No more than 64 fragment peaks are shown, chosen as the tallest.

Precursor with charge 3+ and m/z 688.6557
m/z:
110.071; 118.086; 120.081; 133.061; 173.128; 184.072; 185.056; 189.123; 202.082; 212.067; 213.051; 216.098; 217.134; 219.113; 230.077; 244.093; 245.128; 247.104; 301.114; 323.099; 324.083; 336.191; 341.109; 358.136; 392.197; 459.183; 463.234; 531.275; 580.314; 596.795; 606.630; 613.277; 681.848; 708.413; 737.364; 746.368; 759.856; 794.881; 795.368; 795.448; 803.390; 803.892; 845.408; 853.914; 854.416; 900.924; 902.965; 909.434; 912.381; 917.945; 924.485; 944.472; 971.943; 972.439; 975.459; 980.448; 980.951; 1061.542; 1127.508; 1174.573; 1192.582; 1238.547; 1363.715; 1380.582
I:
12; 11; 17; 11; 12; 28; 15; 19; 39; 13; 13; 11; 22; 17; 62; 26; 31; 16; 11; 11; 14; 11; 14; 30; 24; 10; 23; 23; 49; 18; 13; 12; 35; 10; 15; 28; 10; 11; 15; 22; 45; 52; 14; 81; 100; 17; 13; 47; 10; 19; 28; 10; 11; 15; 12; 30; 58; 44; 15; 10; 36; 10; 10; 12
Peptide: NDQTNEGIMHESKPFFAV, 99%
Modified residues: none; Molecular formula: C90H134N24O30S; Calculated monoisotopic mass: 2062.9418 Da; Mass error: +1.7 ppm; Bond coverage: 15 of 17; Taxon: Homo sapiens; Precursor neutral mass: 2062.945 Da; Stretches of unproven order: G7-I8, P14-F15
Assignments: 110.07: H immonium; 118.09: y1; 120.08: F immonium; 189.12: y2; 202.08: a2; 212.07: b2-H2O; 213.05: b2-NH3; 216.10: internal TN; 217.13: internal PF-CO; 219.11: internal FA; 230.08: b2; 244.09: internal DQ; 245.13: internal PF; 301.11: internal NEG; 336.19: y3; 341.11: b3-NH3; 358.14: b3; 392.20: internal PFF; 459.18: b4; 463.23: internal PFFA; 531.28: y9 2+; 580.31: y5; 596.80: y10 2+; 681.85: y12 2+; 708.41: y6; 737.36: y13-H2O 2+; 746.37: y13 2+; 794.88: y14-NH3 2+; 795.45: y7; 803.39: y14 2+; 803.89: y14 2+ M+1; 845.41: y15-NH3 2+; 853.91: y15 2+; 854.42: y15 2+ M+1; 909.43: y16-NH3 2+; 917.95: y16 2+; 924.49: y8; 975.46: y17 2+; 1061.54: y9; 1174.57: y10-H2O; 1192.58: y10

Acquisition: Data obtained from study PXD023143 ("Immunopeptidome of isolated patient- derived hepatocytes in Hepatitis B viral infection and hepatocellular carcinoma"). This sample is of Homo sapiens origin. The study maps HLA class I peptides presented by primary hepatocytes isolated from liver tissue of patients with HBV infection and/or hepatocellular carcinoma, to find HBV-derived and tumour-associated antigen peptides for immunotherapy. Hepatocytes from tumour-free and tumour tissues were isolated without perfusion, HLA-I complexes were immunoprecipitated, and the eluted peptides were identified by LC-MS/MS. Sample conditions: extract: HLA-I bound peptides (immunoprecipitation). The samples were not digested with a protease. The instrument was Orbitrap Fusion Lumos, and the fragmentation method was HCD.